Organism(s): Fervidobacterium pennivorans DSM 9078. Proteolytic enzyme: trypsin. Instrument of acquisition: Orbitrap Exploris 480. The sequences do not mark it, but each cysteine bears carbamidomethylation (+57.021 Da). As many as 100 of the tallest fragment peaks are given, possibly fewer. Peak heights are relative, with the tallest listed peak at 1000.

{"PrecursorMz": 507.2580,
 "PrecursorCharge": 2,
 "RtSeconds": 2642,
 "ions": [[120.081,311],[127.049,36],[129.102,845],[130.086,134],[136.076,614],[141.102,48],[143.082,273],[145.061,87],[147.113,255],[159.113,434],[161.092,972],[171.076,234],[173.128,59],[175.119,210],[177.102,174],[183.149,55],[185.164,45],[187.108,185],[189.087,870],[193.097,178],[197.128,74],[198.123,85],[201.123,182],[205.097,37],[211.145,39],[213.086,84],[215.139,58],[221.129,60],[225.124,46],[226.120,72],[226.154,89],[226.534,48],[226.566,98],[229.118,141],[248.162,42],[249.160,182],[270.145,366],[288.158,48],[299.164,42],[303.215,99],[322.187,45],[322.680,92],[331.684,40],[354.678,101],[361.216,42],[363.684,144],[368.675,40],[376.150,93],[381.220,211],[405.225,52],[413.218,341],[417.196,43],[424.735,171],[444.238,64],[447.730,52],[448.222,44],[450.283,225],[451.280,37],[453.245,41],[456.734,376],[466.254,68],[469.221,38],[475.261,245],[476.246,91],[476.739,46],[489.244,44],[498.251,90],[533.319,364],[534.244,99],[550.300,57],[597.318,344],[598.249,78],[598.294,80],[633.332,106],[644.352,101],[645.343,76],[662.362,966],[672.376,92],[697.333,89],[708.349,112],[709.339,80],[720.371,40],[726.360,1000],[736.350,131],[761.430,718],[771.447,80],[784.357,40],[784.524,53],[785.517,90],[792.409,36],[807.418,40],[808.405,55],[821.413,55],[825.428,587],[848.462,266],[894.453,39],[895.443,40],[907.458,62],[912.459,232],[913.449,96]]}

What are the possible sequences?
TSVEM[+15.9949]FRK
Confidence: confident, 99%
Runners-up: -

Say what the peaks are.
F immonium 120.081
y1-H2O 129.102
y1-NH3 130.086
y1 147.113
internal SV-CO 159.113
a2 161.092
b2-H2O 171.076
internal SV 187.108
b2 189.087
internal VE-CO 201.123
internal VE 229.118
b3-H2O 270.145
b3 288.158
y4^2 299.164
y2 303.215
y5-CH4SO^2 331.684
y5-H2O^2 354.678
y5^2 363.684
y6-CH4SO^2 381.220
y6^2 413.218
b4 417.196
y7-CH4SO^2 424.735
y7-H2O^2 447.730
y7-NH3^2 448.222
y3 450.283
y7^2 456.734
parent-CH4SO^2 475.261
parent-H2O^2 498.251
y4-CH4SO 533.319
y4 597.318
y5-CH4SO 662.362
y5-H2O 708.349
y5-NH3 709.339
y5 726.360
y6-CH4SO 761.430
y6-H2O 807.418
y6-NH3 808.405
y6 825.428
y7-CH4SO 848.462
y7-H2O 894.453
y7 912.459

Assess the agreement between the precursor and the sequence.
Computed m/z 507.2579, giving +0.3 ppm error.

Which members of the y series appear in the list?
y1, y2, y3, y4, y5, y6 and y7.

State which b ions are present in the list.
b2, b3 and b4.